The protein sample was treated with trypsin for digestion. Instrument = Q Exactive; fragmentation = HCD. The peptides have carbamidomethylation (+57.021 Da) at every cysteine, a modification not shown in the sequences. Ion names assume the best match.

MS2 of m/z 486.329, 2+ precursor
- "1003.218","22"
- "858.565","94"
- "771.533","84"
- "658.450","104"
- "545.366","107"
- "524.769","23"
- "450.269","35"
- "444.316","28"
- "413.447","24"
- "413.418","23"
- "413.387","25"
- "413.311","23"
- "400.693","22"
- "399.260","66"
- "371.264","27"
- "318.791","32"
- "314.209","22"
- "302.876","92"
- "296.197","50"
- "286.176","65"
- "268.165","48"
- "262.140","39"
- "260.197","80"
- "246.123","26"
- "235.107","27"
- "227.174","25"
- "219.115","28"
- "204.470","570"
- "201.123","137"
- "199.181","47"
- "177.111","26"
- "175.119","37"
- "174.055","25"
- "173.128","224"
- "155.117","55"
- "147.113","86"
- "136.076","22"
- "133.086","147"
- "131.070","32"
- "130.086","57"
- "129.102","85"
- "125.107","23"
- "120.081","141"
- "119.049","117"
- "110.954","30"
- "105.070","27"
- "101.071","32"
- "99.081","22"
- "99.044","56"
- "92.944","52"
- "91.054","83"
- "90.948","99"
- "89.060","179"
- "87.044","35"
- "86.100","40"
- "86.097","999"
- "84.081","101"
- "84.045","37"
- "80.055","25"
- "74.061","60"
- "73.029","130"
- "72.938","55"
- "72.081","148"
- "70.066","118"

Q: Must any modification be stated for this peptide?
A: No modification to report.

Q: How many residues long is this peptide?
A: Residues: 9.

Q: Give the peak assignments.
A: 147.113: y1; 260.197: y2; 444.316: y4; 545.366: y5; 658.450: y6; 771.533: y7; 858.565: y8; 201.123: b2; 314.209: b3; 129.102: y1-H2O; 130.086: y1-NH3; 296.197: b3-H2O; 173.128: a2; 268.165: internal LTA-H2O; 286.176: internal LTA; 399.260: internal LLTA; 74.061: imm. T; 84.081: imm. K-NH3; 86.097: imm. L/I

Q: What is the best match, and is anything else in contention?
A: LSLLTAILK - confident

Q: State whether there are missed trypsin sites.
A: None.